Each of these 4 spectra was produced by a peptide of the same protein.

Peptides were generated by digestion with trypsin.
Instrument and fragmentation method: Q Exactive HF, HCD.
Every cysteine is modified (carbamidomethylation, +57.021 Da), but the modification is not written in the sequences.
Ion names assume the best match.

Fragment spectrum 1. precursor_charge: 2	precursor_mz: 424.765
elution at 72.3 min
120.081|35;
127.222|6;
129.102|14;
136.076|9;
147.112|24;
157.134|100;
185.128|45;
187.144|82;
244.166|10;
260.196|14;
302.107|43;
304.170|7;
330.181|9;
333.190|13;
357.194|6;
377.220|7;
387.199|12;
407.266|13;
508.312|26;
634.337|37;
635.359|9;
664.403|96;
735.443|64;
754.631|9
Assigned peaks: y1 147.112, y2 260.196, y3 407.266, y4 508.312, y6 664.403, y7 735.443, b2 185.128, y1-H2O 129.102, a2 157.134, imm. F 120.081
ID: LAGVTFIK
Certainty: 99%
Close rivals: none

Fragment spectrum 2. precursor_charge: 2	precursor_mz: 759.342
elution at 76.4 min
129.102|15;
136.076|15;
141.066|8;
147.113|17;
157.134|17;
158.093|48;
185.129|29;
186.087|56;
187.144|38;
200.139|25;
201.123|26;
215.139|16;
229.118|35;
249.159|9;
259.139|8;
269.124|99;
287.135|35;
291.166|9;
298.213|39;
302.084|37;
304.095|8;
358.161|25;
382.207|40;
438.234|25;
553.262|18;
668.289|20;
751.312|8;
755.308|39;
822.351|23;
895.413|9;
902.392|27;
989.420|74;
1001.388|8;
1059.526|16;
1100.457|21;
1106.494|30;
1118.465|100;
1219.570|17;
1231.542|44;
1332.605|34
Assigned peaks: y1 147.113, y3 291.166, y4 438.234, y5 553.262, y6 668.289, y8 902.392, y9 989.420, y10 1118.465, y11 1231.542, y12 1332.605, b2 186.087, b3 287.135, y1-H2O 129.102, y10-H2O 1100.457, b3-H2O 269.124, b4-H2O 382.207, a2 158.093, a3 259.139, int. TI-CO 187.144, int. TI 215.139
ID: NATIESFSDDFGSK
Certainty: 99%
Close rivals: none

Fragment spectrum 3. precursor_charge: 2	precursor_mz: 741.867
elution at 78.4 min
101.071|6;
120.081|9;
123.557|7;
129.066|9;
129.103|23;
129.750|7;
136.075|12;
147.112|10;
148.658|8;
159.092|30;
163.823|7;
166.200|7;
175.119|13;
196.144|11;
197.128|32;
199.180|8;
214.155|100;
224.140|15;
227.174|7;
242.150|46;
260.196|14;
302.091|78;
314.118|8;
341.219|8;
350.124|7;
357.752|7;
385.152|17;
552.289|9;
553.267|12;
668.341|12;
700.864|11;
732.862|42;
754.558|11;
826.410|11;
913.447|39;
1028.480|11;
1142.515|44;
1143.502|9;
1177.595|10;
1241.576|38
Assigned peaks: y1 147.112, y2 260.196, y5 668.341, y7 826.410, y8 913.447, y9 1028.480, y10 1142.515, y11 1241.576, b2 242.150, b3 341.219, y1-H2O 129.103, b2-H2O 224.140, b5-NH3 553.267, a1 101.071, a2 214.155, precursor-H2O^2 732.862, imm. F 120.081
ID: QIVNDSSAFM[+15.9949]NLK
Certainty: 99%
Close rivals: none

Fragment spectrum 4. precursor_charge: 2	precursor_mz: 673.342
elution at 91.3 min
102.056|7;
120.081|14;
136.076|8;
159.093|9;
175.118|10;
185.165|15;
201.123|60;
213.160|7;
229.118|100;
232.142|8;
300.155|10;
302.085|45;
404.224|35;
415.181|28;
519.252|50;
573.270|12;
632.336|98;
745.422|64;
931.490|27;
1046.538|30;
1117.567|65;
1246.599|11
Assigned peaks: y1 175.118, y2 232.142, y4 404.224, y5 519.252, y6 632.336, y7 745.422, y8 931.490, y9 1046.538, y10 1117.567, y11 1246.599, b2 229.118, b3 300.155, b4 415.181, a2 201.123, imm. E 102.056, imm. W 159.093
ID: VEADWILDATGR
Certainty: 99%
Close rivals: none

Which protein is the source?
Glutathione reductase (BSQ49_10665, A0A3S6QRC3, Liquorilactobacillus hordei).

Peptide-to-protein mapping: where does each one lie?
QIVNDSSAFMNLK (152-164), LAGVTFIK (220-227), NATIESFSDDFGSK (228-241), VEADWILDATGR (251-262).

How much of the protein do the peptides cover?
Covered: 47 of 445 residues = 11%.